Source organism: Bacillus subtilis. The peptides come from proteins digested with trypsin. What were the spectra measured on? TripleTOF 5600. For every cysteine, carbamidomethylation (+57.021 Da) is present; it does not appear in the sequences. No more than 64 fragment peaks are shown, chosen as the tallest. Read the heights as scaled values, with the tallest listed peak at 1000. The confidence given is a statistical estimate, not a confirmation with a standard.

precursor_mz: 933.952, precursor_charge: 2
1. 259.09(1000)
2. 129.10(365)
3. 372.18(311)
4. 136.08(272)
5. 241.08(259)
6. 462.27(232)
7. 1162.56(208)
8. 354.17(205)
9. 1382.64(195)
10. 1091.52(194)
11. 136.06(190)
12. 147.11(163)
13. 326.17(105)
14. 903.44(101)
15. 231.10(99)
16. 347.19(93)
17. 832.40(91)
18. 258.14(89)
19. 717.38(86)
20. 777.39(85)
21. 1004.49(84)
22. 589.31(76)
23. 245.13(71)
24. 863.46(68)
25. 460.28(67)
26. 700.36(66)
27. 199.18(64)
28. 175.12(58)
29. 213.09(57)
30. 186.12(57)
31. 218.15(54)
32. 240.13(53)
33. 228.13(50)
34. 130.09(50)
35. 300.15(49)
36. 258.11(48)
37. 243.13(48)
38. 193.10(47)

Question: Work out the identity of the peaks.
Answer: 147.11 [y1]; 347.19 [y3]; 460.28 [y4]; 589.31 [y5]; 717.38 [y6]; 832.40 [y7]; 903.44 [y8]; 1004.49 [y9]; 1091.52 [y10]; 1162.56 [y11]; 1382.64 [y13]; 259.09 [b2]; 372.18 [b3]; 129.10 [y1-18]; 130.09 [y1-17]; 258.14 [y2-18]; 241.08 [b2-18]; 354.17 [b3-18]; 231.10 [a2]; 243.13 [EI internal]; 258.11 [QE internal]; 136.08 [imm(Y)]

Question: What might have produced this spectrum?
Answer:
1) EEIIGYASTADQELAEK (prob. 0.99)